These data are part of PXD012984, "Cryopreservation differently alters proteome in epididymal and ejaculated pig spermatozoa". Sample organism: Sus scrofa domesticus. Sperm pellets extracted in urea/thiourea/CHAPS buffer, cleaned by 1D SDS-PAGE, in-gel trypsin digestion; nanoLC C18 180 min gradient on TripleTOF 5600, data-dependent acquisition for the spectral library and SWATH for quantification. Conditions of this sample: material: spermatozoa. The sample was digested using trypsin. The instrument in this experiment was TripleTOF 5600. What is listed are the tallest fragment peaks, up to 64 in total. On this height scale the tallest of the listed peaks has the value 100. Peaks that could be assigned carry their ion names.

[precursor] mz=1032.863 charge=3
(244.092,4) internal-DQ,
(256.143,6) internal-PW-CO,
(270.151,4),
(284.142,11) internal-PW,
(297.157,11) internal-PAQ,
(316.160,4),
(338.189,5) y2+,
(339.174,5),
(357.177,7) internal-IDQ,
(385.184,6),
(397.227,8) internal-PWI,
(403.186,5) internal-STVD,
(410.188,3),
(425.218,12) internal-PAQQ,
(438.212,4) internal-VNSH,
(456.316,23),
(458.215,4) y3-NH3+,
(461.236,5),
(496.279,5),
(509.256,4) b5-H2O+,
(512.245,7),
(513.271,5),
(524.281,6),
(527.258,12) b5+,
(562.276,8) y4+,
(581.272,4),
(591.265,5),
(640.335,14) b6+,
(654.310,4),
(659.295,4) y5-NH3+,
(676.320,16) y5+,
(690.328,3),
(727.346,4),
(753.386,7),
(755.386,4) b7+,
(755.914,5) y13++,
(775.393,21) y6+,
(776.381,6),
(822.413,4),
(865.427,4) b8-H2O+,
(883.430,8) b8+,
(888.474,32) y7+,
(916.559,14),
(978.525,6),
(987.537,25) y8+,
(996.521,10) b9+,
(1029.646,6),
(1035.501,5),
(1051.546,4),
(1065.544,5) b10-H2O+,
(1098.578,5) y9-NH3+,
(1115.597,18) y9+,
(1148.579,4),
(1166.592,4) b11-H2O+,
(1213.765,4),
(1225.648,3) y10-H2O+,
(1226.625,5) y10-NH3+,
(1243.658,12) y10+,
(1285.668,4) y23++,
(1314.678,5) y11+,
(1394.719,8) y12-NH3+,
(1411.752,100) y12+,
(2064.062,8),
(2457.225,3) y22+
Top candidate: VGSPWIDQISTSTVDVPAQQVIVNSHYR [0.99]
Modifications: none; Calculated mass: 3095.5676 Da; Matched intensity: 72%; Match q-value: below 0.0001; From protein: Probable threonine protease PRSS50 (PRSS50, F1SNW2); Stretches of unproven order: V1-W5, S10-D15, S25-H26, Y27-R28